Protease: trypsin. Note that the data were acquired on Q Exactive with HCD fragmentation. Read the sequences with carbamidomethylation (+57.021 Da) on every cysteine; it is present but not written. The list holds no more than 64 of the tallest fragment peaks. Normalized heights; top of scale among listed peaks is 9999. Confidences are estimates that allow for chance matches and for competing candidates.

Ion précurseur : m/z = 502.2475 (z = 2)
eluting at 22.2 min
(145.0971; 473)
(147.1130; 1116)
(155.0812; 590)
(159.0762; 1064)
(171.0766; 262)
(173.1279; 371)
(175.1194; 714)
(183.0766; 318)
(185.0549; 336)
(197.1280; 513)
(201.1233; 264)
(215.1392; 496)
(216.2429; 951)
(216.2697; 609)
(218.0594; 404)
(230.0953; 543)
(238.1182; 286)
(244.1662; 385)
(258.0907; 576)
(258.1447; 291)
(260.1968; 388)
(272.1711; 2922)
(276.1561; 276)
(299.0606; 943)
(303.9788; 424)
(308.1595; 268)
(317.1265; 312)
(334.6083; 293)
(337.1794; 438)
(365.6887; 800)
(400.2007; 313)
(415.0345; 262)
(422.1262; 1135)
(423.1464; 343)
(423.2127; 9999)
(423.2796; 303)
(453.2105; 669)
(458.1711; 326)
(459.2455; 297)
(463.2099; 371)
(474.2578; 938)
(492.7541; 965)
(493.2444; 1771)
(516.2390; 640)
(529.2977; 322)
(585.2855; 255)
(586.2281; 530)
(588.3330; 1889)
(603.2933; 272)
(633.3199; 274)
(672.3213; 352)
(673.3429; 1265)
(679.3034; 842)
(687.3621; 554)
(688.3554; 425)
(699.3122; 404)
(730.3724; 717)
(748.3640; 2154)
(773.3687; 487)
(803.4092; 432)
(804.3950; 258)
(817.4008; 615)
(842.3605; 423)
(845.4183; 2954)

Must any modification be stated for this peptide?
Negative.

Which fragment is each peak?
147.1130 (y1 +K) | 260.1968 (y2 +I) | 588.3330 (y5 +AEQ) | 748.3640 (y6 +C) | 845.4183 (y7 +P) | 423.2127 (y7++) | 159.0762 (b2 +GT) | 238.1182 (b3-H2O) | 493.2444 (parent-H2O++) | 230.0953 (internal PC-CO) | 258.0907 (internal PC) | 458.1711 (internal PCAE) | 586.2281 (internal PCAEQ) | 699.3122 (internal PCAEQI)

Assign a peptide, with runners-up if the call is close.
1. GTPCAEQIK | 99%